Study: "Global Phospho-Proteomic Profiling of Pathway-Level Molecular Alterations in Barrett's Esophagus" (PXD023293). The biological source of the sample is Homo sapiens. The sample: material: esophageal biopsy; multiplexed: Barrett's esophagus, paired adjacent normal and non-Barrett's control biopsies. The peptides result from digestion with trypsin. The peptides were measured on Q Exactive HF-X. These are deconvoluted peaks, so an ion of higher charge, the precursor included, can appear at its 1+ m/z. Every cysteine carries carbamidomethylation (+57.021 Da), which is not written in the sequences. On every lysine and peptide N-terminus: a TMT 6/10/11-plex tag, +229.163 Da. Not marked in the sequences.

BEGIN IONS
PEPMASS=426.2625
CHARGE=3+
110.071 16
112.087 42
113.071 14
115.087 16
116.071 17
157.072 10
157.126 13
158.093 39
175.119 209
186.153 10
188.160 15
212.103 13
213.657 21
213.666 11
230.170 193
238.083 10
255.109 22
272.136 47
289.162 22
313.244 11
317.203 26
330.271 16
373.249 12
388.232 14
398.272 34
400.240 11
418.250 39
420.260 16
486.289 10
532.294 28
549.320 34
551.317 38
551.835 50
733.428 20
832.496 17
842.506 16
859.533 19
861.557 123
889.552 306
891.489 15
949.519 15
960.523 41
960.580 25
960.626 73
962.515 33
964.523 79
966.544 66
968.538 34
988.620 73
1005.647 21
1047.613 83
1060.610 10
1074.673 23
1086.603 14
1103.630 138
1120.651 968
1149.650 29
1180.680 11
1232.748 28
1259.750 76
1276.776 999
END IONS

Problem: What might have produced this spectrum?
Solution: STNKVNR
Reliability: 0.99
Alternatives: none

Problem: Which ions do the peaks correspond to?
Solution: 112.087 imm R-NH3, 158.093 y(1)-NH3, 175.119 y(1), 230.170 whole tag, 272.136 y(2)-NH3, 289.162 y(2), 317.203 b(1), 373.249 y(4)++, 388.232 y(3), 400.240 b(2)-H2O, 418.250 b(2), 420.260 prec-H2O+++, 532.294 b(3), 551.835 b(6)++, 842.506 y(5)-NH3, 859.533 y(5), 861.557 a(4), 889.552 b(4), 960.580 y(6), 960.626 a(5), 988.620 b(5), 1276.776 prec

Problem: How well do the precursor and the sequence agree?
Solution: That is an error of -0.6 ppm, since the calculated m/z is 426.2628.

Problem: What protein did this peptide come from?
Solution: Protein DOP1B (DOP1B, Q9Y3R5), residues 2119 to 2125.

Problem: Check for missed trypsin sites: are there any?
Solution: 1 left uncut: after K4.

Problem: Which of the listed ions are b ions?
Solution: b1, b2, b3, b4, b5 and b6.